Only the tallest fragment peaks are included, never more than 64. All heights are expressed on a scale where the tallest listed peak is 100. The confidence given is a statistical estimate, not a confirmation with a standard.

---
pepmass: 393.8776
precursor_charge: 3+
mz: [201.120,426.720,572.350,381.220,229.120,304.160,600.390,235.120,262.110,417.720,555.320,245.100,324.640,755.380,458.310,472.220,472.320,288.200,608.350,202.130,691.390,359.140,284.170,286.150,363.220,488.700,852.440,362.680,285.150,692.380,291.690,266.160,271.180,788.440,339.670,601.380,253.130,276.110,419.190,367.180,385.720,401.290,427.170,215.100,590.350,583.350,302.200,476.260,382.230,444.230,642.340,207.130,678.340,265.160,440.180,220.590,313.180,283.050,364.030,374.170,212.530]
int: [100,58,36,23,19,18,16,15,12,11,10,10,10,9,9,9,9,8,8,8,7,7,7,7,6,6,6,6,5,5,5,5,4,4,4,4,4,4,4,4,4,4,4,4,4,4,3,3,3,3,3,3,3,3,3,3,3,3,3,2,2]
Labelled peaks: y2+ +HK = 284.170 | y3+ +P = 381.220 | y5+ +NL = 608.350 | y6+ +M[Oxidation] = 755.380 | y7+ +P = 852.440 | y7++ = 426.720 | y8++ +V = 476.260 | b2+ +DI = 229.120 | y2-H2O+ = 266.160 | y6-CH4SO+ = 691.390 | y7-CH4SO+ = 788.440 | a2+ = 201.120 | PH internal = 235.120 | PM[Oxidation]NL internal = 472.220
Shortlist: {"DIVPM[Oxidation]NLPHK": "99%"}
Elemental formula: C52H86N14O15S
Precursor error: -0.7 ppm
Explained intensity: 48%
Bonds covered: 6 of 9
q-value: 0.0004
Source protein: Cytochrome P450 2D3 (Cyp2d3, P12938)
Protein positions: 371-380
Neutral mass: 1178.611 Da
Termini: one end was not made by the enzyme
Residues whose order the peaks leave open: D1-I2, N6-L7, H9-K10

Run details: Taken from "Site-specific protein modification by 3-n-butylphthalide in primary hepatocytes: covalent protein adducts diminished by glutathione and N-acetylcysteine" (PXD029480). The sample originates from Rattus norvegicus. Enzyme used for proteolysis: trypsin. Instrument of acquisition: Q Exactive HF-X.